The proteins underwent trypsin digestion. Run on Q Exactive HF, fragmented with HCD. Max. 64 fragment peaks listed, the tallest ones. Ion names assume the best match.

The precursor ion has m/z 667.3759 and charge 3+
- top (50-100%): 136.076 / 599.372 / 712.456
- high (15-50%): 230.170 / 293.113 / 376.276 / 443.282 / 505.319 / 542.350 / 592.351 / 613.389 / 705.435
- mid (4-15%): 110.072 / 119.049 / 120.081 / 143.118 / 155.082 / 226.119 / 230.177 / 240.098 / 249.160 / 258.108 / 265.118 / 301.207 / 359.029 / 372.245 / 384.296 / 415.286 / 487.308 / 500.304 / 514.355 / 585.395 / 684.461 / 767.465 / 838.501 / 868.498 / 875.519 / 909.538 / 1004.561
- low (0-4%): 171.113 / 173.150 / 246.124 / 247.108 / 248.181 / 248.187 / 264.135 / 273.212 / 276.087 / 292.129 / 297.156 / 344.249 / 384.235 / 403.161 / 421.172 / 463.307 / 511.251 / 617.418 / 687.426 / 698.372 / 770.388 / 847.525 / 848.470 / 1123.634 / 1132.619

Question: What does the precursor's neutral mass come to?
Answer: A neutral mass of 1999.106 Da follows from (m/z − 1.00728) × 3.

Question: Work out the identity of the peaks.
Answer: 136.076: imm Y, 599.372: b5, 712.456: b6, 592.351: y3, 376.276: y1, 230.170: whole tag, 443.282: b3, 542.350: b4, 705.435: y4, 505.319: y2, 293.113: YE internal, 372.245: b2, 875.519: b7, 684.461: a6, 240.098: EQ-H2O internal, 265.118: YE-CO internal, 1004.561: b8, 868.498: y5, 301.207: b1, 258.108: EQ internal, 143.118: AV-CO internal, 487.308: y2-H2O, 415.286: a3, 514.355: a4, 1132.619: b9, 421.172: YEQ internal, 403.161: YEQ-H2O internal, 273.212: a1, 687.426: y4-H2O, 171.113: AV internal, 292.129: QY internal, 847.525: a7, 264.135: QY-CO internal, 344.249: a2

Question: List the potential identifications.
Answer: [+229.1629]-AAAVGIYEQYLSEK[+229.1629], high, 99%

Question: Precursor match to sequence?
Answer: Error +1.3 ppm vs. calculated m/z 667.3750.